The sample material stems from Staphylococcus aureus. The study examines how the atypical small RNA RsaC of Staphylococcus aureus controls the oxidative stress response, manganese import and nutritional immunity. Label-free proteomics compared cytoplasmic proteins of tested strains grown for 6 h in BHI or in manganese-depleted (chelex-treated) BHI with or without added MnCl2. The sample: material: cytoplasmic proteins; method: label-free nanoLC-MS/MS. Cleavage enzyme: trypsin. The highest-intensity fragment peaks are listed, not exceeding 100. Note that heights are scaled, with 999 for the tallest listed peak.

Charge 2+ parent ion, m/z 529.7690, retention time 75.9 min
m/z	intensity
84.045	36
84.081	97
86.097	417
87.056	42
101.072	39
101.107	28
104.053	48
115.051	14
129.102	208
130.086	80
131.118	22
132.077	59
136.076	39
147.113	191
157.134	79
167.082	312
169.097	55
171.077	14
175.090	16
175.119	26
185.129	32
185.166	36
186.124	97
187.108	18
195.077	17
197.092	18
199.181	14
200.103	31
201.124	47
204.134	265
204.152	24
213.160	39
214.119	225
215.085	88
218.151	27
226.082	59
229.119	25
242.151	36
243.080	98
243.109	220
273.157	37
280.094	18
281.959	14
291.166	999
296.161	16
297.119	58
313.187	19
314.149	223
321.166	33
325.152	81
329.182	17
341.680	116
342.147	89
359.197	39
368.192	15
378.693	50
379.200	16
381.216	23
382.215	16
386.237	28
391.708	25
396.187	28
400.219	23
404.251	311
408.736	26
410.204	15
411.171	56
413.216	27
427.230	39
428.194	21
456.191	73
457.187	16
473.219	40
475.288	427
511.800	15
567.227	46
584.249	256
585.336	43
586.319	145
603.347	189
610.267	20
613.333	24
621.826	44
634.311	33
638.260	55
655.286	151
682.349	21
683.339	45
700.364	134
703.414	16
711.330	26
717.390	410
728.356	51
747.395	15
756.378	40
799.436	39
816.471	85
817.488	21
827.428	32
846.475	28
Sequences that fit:
* (pyro)-QMVNQAISGK, 0.99
Calculated monoisotopic mass: 1057.5226 Da | Error: +0.8 ppm | Matched intensity: 74% | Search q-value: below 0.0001 | Neutral mass: 1057.523 Da
Peak labels: 84.045 a1 | 84.081 imm(K-NH3) | 86.097 imm(L/I) | 87.056 imm(N) | 101.072 imm(Q) | 101.107 imm(K) | 104.053 imm(M) | 129.102 y1-H2O | 130.086 y1-NH3 | 147.113 y1 | 157.134 internal AI-CO | 185.129 internal AI | 186.124 y2-H2O | 187.108 y2-NH3 | 200.103 internal QA | 201.124 internal IS | 204.134 y2 | 214.119 internal VN | 215.085 a2 | 243.080 b2 | 243.109 internal NQ | 273.157 y3-H2O | 291.166 y3 | 313.187 internal QAI | 329.182 internal AISG | 342.147 b3 | 359.197 y7²⁺ | 386.237 y4-H2O | 400.219 y8-NH3²⁺ | 404.251 y4 | 408.736 y8²⁺ | 413.216 internal VNQA | 427.230 internal NQAI | 428.194 a4 | 456.191 b4 | 473.219 internal MVNQ | 475.288 y5 | 567.227 b5-NH3 | 584.249 b5 | 585.336 y6-H2O | 586.319 y6-NH3 | 603.347 y6 | 638.260 b6-NH3 | 655.286 b6 | 700.364 y7-NH3 | 717.390 y7 | 799.436 y8-NH3